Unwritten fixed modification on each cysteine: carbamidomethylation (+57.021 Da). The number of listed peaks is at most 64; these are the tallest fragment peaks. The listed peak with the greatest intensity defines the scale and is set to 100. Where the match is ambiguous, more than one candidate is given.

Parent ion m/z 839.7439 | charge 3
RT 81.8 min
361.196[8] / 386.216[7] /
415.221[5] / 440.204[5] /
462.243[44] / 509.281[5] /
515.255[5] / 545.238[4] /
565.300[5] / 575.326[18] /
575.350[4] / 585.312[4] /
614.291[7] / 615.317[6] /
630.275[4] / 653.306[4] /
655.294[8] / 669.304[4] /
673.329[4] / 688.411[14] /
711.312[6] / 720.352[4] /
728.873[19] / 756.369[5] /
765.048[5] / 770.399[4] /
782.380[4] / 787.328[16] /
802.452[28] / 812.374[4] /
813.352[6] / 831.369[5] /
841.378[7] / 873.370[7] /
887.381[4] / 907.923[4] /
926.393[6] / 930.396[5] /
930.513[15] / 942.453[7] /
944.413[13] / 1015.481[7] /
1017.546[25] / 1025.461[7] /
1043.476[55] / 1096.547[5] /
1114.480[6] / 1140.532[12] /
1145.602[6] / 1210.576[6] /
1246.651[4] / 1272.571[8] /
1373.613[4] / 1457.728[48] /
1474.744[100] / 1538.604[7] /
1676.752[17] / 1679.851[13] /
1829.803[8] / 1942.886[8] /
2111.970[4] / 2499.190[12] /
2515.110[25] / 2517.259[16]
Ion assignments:
y2 +WR: 361.20
y3 +T: 462.24
y4 +I: 575.33
y5 +L: 688.41
y6 +N: 802.45
y7 +Q: 930.51
y8 +S: 1017.55
y8++: 509.28
y9 +Q: 1145.60
y10 +T: 1246.65
y12 +PM: 1474.74
b6: 614.29
b9 +SEG: 887.38
b10 +G: 944.41
b11 +V: 1043.48
b12 +P: 1140.53
b18: 1829.80
b19 +L: 1942.89
y10-NH3++: 615.32
y12-NH3: 1457.73
y12-H2O++: 728.87
b10-H2O: 926.39
b11-H2O: 1025.46
a11: 1015.48
int PMTQS: 545.24
Putative peptide: GIGWEASEGGVPMTQSQNLITWR
ID confidence: 99%
Not ruled out: none
Theoretical neutral mass: 2516.2118 Da; Mass error: -0.8 ppm; Order not fixed by the main ion series: G1-A6, S7-G9, W22-R23

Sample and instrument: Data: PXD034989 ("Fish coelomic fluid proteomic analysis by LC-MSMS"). The digestion used trypsin. The data come from timsTOF Pro.